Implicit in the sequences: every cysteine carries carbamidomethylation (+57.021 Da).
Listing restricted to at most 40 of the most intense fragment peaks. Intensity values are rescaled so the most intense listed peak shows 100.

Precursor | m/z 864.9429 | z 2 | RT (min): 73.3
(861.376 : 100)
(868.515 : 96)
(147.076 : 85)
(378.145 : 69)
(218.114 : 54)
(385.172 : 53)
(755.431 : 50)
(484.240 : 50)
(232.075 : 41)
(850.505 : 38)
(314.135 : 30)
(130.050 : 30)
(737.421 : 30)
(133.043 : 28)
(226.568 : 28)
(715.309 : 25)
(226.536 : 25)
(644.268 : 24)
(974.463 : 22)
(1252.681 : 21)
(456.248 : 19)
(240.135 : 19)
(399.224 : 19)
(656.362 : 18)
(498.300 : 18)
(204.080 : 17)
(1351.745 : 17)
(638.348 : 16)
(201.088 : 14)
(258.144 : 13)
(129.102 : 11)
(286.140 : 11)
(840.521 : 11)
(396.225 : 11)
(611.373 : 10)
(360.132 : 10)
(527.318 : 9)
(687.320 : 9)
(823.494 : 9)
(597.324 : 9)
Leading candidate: EKGVELVIPTDAVCAQ [confident]
Mods: only the fixed ones
Elemental formula: C74H125N19O26S
Theoretical neutral mass: 1727.8764 Da
Precursor error: -3.0 ppm
Explained intensity: 85%
Cleavages seen: 8 of 15
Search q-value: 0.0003
Source protein: Phosphoglycerate kinase (pgk, A0ABX5QUW8)
Protein positions: 255-270
Protein's organism: Fervidobacterium changbaicum
Cleavage: one end was not made by the enzyme
Order taken from the database: E1-K2, G3-L6, P9-A12
Assignments:
130.050 → y1-NH3
133.043 → imm C(cam)
147.076 → y1
201.088 → y2-NH3
204.080 → internal CA-CO
218.114 → y2
232.075 → internal CA
240.135 → b2-H2O
258.144 → b2
286.140 → internal GVE
314.135 → internal PTD
360.132 → y3-H2O
378.145 → y3
385.172 → internal PTDA
396.225 → b4-H2O
399.224 → internal GVEL
484.240 → internal PTDAV
638.348 → b6-H2O
644.268 → internal PTDAVC
656.362 → b6
737.421 → b7-H2O
755.431 → b7
840.521 → a8
850.505 → b8-H2O
861.376 → y8
868.515 → b8
974.463 → y9
1252.681 → b12
1351.745 → b13

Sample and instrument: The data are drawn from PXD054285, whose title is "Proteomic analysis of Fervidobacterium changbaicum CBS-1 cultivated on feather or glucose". Species: Fervidobacterium changbaicum. Comparative shotgun proteomics of the thermophilic bacterium Fervidobacterium changbaicum CBS-1 grown anaerobically on chicken feather or glucose as sole carbon source. Cellular proteome and exoproteome were analysed to find enzymes involved in feather keratin degradation. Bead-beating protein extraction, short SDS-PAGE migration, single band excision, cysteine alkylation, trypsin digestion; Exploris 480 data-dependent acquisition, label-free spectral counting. Recorded for this sample: strain: CBS-1; genome: CP026721. Proteins were subjected to digestion with trypsin. The experiment used Orbitrap Exploris 480 as its mass spectrometer.